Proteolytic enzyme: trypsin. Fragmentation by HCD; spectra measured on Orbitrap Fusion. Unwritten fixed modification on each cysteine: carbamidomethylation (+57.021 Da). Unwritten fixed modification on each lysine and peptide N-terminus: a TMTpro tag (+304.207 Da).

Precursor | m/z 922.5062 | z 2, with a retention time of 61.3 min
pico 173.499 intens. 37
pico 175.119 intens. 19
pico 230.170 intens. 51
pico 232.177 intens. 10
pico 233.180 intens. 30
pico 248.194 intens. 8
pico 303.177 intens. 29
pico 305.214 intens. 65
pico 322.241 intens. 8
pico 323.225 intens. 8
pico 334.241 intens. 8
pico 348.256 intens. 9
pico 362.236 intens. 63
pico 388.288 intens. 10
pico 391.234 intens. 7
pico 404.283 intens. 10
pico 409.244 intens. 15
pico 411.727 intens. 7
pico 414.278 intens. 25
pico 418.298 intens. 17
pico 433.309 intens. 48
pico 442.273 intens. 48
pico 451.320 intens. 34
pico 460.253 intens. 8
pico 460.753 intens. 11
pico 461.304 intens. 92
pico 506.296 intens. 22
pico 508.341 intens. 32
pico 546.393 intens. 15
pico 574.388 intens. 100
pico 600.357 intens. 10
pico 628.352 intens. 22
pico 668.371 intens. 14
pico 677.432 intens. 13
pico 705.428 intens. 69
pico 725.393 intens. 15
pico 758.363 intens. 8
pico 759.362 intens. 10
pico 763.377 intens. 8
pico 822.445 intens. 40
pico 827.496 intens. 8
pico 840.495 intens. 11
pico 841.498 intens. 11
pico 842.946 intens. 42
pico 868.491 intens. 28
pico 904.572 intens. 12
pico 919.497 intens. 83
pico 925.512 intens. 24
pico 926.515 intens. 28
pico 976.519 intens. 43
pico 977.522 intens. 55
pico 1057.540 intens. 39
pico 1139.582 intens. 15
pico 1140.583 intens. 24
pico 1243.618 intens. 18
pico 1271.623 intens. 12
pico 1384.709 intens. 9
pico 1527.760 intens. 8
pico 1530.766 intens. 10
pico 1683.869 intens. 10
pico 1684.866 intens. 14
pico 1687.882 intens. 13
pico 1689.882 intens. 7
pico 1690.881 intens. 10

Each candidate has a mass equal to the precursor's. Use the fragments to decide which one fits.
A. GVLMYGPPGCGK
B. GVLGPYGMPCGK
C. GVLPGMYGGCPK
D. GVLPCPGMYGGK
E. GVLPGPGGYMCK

A, sequence GVLMYGPPGCGK. b and y ions that find a matching peak: 15 for A, 6 for B, 5 for C, 5 for D and 4 for E.

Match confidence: 0.99
Peak annotations: 305.214 cleaved tag, 334.241 a1, 362.236 b1, 433.309 a2, 451.320 y1, 460.253 y6²⁺, 461.304 b2, 508.341 y2, 546.393 a3, 574.388 b3, 668.371 y3, 677.432 a4, 705.428 b4, 725.393 y4, 822.445 y5, 840.495 a5, 841.498 a5 13C, 868.491 b5, 919.497 y6, 925.512 b6, 926.515 b6 13C, 976.519 y7, 1139.582 y8